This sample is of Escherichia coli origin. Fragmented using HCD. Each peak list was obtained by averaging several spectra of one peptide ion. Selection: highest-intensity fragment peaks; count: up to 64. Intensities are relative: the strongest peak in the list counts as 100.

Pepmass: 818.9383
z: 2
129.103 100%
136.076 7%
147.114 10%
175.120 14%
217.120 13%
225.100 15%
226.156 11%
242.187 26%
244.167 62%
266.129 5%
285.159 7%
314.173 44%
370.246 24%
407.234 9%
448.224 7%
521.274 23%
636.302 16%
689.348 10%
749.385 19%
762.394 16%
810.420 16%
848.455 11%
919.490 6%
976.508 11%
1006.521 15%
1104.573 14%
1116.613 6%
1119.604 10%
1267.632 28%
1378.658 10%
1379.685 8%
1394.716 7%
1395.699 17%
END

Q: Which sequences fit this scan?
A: IKQYQQVIDNYPK
Certainty: very strong, 99%

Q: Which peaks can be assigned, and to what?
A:
147.11 y1
244.17 y2
407.23 y3
521.27 y4
636.30 y5
749.39 y6
848.46 y7
976.51 y8
1104.57 y9
1267.63 y10
1395.70 y11
762.39 y12++
242.19 b2
370.25 b3
1116.61 b9
129.10 y1-H2O
226.16 y2-H2O
1378.66 y11-NH3
689.35 y11-H2O++
810.42 precursor-NH3++
136.08 imm. Y

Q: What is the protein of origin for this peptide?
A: Miniconductance mechanosensitive channel MscM (mscM, P39285), residues 66 to 78.

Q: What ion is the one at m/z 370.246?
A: The ion at m/z 370.246 is b3, corresponding to the first 3 residues (IKQ), charge 1+.

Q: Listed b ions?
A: b2, b3 and b9.

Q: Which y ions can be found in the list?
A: y1, y2, y3, y4, y5, y6, y7, y8, y9, y10, y11 and y12.